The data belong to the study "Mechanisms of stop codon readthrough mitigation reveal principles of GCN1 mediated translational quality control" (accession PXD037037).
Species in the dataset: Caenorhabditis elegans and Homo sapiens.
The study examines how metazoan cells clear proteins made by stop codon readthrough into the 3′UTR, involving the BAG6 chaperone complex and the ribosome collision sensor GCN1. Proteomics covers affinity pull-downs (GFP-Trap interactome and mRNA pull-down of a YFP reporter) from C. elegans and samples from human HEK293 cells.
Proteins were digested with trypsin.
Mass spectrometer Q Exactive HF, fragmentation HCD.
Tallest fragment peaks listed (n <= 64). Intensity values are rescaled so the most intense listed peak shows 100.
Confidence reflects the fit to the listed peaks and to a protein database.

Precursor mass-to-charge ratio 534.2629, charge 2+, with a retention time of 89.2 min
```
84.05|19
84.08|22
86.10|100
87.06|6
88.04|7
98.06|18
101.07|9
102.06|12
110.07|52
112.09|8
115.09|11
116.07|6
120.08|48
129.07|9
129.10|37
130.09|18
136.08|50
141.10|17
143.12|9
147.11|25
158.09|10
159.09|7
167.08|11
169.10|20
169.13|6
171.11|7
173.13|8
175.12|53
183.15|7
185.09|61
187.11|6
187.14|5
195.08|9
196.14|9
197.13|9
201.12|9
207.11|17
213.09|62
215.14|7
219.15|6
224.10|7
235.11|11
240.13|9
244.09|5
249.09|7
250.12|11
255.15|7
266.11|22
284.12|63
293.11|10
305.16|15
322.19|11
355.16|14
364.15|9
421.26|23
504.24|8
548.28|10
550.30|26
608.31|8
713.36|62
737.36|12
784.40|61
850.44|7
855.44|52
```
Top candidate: DPAAYEVFR
Reliability: 99%
PTMs: none; Calculated mass: 1066.5084 Da; Matched intensity: 61%; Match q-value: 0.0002; Taxon: Caenorhabditis elegans; Precursor neutral mass: 1066.511 Da; Residues the ladder does not order: D1-P2
Ions assigned:
84.05  imm E-H2O
88.04  a1
102.06  imm E
112.09  imm R-NH3
120.08  imm F
136.08  imm Y
141.10  int(PA-CO)
158.09  y1-NH3
169.10  int(PA)
175.12  y1
185.09  a2
195.08  b2-H2O
207.11  int(AY-CO)
213.09  b2
235.11  int(AY)
240.13  int(PAA)
266.11  b3-H2O
284.12  b3
293.11  int(YE)
305.16  y2-NH3
322.19  y2
355.16  b4
364.15  int(AYE)
421.26  y3
550.30  y4
713.36  y5
784.40  y6
855.44  y7